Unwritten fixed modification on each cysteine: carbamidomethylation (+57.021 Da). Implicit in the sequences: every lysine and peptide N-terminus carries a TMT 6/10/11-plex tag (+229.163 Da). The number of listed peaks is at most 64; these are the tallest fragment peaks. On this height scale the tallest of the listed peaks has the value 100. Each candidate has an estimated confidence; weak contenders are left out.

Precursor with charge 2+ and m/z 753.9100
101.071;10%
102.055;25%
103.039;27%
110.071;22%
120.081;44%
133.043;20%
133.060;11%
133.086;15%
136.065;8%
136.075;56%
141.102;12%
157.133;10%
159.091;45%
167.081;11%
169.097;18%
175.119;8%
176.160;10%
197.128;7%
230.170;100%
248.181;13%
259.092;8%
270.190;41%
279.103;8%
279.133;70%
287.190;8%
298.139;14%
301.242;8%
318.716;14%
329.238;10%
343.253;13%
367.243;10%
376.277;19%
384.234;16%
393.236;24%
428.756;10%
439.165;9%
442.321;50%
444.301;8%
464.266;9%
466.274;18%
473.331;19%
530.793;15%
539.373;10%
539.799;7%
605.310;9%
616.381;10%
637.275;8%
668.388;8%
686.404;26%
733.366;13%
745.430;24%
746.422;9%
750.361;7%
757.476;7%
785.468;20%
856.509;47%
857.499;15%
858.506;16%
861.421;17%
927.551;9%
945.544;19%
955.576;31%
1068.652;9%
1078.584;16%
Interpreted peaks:
y2 +PY: 279.133
y3 +C: 439.165
b1 +G: 287.190
b6: 686.404
b7 +V: 785.468
b8 +A: 856.509
b9 +V: 955.576
b10 +L: 1068.652
b6-H2O: 668.388
a7: 757.476
imm. C(cam): 133.043
imm. Y: 136.075
whole tag: 230.170
Likeliest peptide: GVVGGSVAVLCPY [confident]
Modified residues: only the fixed ones; Elemental formula: C65[13C]4H112N15[15N]O19S; Theoretical neutral mass: 1505.8115 Da; Error: -4.0 ppm; Matched intensity: 34%; Cleavages seen: 7 of 12; From protein: Polymeric immunoglobulin receptor (PIGR, A0A9L0T780); Residues: 460-472; Organism: Equus caballus; Neutral mass: 1505.805 Da; Specificity: one end was not made by the enzyme

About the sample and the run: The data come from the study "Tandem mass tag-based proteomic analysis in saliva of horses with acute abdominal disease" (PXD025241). Organism of origin: Equus caballus. Experimental condition: material: saliva; mixed conditions: acute abdominal disease and healthy horses with pooled internal standard. Cleaved with trypsin. What were the spectra measured on? Q Exactive Plus.